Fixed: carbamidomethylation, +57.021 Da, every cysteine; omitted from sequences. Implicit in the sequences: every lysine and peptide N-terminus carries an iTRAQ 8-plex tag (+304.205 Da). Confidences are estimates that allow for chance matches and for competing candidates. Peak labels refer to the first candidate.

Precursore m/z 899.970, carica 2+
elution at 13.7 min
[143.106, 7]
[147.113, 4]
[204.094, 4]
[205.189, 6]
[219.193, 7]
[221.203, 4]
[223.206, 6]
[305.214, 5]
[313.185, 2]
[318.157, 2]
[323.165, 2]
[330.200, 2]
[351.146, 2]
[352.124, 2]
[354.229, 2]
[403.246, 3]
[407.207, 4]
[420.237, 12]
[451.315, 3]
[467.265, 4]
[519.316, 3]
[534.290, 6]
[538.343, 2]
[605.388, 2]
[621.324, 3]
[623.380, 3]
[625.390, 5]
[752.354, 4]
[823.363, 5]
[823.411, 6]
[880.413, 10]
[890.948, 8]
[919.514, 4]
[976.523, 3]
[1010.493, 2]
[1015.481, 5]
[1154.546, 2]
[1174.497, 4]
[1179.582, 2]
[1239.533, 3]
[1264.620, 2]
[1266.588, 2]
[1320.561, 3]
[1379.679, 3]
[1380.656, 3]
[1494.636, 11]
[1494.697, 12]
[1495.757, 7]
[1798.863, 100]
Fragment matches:
* 451.315 = y1
* 538.343 = y2
* 625.390 = y3
* 976.523 = y6
* 1379.679 = y10
* 420.237 = b1
* 534.290 = b2
* 621.324 = b3
* 752.354 = b4
* 880.413 = b6
* 1174.497 = b8
* 890.948 = p-H2O²⁺
* 305.214 = intact tag
Best candidate: DNSMAGYMSSK (firm)
Modifications: only the fixed ones
Bonds covered: 9 of 10
Observed mass: 1797.925 Da

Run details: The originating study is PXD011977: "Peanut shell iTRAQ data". Source species: Arachis hypogaea. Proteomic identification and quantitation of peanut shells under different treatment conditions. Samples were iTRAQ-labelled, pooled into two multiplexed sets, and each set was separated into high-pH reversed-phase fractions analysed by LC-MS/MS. Sample conditions: run type: fraction series; material: shell; extract: high-pH reversed-phase peptide fraction; itraq channels: mixed treatment conditions. The digesting enzyme was trypsin. Measured on TripleTOF 5600.